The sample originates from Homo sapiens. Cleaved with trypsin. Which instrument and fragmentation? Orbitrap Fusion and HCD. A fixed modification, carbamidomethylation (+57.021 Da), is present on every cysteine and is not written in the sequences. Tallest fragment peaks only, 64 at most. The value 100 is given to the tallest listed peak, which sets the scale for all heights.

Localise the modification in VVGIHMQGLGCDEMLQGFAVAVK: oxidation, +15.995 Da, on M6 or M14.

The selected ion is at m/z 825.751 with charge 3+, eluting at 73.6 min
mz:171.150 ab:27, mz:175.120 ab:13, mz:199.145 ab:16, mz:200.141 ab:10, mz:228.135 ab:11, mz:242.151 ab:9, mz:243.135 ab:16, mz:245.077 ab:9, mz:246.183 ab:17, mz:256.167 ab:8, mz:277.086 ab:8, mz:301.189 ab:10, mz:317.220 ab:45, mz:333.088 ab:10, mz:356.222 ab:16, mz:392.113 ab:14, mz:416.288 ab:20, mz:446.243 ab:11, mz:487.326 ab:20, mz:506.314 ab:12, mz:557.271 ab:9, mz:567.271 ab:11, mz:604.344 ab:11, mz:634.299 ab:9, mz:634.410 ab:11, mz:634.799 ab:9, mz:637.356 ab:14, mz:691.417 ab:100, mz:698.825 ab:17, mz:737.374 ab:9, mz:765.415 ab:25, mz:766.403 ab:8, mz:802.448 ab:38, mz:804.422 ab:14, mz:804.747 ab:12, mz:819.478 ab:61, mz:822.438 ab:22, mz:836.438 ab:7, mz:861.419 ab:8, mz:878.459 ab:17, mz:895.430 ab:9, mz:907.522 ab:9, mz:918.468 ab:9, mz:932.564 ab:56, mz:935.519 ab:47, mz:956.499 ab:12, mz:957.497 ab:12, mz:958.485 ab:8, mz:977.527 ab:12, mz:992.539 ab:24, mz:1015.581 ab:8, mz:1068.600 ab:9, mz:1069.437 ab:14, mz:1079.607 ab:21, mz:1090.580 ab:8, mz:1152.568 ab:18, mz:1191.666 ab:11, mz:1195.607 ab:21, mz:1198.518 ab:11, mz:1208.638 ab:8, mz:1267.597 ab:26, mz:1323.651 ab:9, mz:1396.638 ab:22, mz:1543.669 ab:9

Compatible with b7 at 765.415, b9 at 935.519 and b12 at 1267.597: M14. Not compatible: M6. Site: M14. Peptide: VVGIHMQGLGCDEM(+15.99)LQGFAVAVK.

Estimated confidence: very high
Ions assigned:
246.183  y2
317.220  y3
416.288  y4
487.326  y5
691.417  y7
819.478  y8
932.564  y9
1079.607  y10
1208.638  y11
1323.651  y12
199.145  b2
256.167  b3
506.314  b5
637.356  b6
765.415  b7
822.438  b8
935.519  b9
992.539  b10
1152.568  b11
1267.597  b12
634.299  b12²⁺
1396.638  b13
698.825  b13²⁺
1543.669  b14
802.448  y8-NH3
804.422  b8-H2O
171.150  a2
907.522  a9
228.135  int(GLG)
242.151  int(LQ)
245.077  int(DE)
277.086  int(EM(+15.99))
333.088  int(GCD)
392.113  int(DEM(+15.99))
446.243  int(LQGF)
634.799  b12²⁺ iso1